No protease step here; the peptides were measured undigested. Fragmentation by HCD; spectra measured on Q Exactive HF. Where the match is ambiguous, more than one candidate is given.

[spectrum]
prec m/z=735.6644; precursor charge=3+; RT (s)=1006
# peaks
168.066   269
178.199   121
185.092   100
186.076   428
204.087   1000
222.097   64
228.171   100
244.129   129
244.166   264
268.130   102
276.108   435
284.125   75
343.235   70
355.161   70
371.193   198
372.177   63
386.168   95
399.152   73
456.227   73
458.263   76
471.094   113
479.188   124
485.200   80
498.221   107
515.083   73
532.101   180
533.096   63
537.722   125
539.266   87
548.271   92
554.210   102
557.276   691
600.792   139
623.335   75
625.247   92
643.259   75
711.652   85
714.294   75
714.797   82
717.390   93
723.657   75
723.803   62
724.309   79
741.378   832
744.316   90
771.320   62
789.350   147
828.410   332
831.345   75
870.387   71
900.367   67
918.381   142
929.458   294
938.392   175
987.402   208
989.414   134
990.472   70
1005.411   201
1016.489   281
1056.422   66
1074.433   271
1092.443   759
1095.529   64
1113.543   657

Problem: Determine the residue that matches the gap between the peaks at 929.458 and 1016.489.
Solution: gap=87.031; residue=serine (S); residue mass=87.032

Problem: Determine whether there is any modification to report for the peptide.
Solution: Modifications to report: none.

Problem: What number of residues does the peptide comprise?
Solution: 22 residues long.

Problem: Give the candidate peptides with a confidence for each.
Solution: KDPNSSDSSSSPSTSPADDVPK - 99%

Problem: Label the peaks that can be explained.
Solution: int(SP) (185.09); b(2) (244.13); y(2) (244.17); int(PAD) (284.13); y(3) (343.24); y(7)++ (371.19); int(PNSS) (386.17); int(PADD) (399.15); y(9)-H2O++ (456.23); y(4) (458.26); int(PADDV) (498.22); b(11)-H2O++ (537.72); y(11)-H2O++ (548.27); y(11)++ (557.28); y(12)++ (600.79); b(15)-H2O++ (723.80); b(15)-H2O++ iso1 (724.31); y(7) (741.38); b(7) (744.32); y(8) (828.41); b(8) (831.35); b(9)-H2O (900.37); b(9) (918.38); y(9) (929.46); b(10)-H2O (987.40); b(10) (1005.41); y(10) (1016.49); b(11)-H2O (1074.43); b(11) (1092.44); y(11)-H2O (1095.53); y(11) (1113.54)

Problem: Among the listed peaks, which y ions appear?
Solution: y2, y3, y4, y7, y8, y9, y10, y11 and y12.